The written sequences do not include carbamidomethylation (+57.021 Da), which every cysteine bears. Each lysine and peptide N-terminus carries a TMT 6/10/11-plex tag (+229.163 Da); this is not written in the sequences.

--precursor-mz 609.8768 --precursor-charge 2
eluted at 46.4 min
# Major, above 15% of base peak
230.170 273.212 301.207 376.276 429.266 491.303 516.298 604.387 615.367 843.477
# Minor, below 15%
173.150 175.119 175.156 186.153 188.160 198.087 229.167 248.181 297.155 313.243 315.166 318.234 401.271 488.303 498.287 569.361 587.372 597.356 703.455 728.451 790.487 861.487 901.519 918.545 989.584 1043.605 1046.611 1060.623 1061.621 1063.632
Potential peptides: {"AQSVIDK": "99%"}
Calculated monoisotopic mass: 1217.7385 Da | From protein: Apolipoprotein A-I (Apoa1, Q58EV2) | Location: 184-190 | Measured neutral mass: 1217.739 Da
Fragment ions: 230.170 is cleaved tag, 273.212 is a1+, 297.155 is QSV-H2O internal, 301.207 is b1+, 315.166 is QSV internal, 376.276 is y1+, 401.271 is a2+, 429.266 is b2+, 488.303 is a3+, 491.303 is y2+, 498.287 is b3-H2O+, 516.298 is b3+, 587.372 is a4+, 597.356 is b4-H2O+, 604.387 is y3+, 615.367 is b4+, 703.455 is y4+, 728.451 is b5+, 790.487 is y5+, 843.477 is b6+, 901.519 is y6-NH3+, 918.545 is y6+

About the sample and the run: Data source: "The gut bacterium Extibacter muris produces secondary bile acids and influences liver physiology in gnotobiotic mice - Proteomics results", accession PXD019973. Organism(s): Mus musculus. Sample details: material: liver. The peptides result from digestion with trypsin. Mass spectrometer used: Q Exactive HF.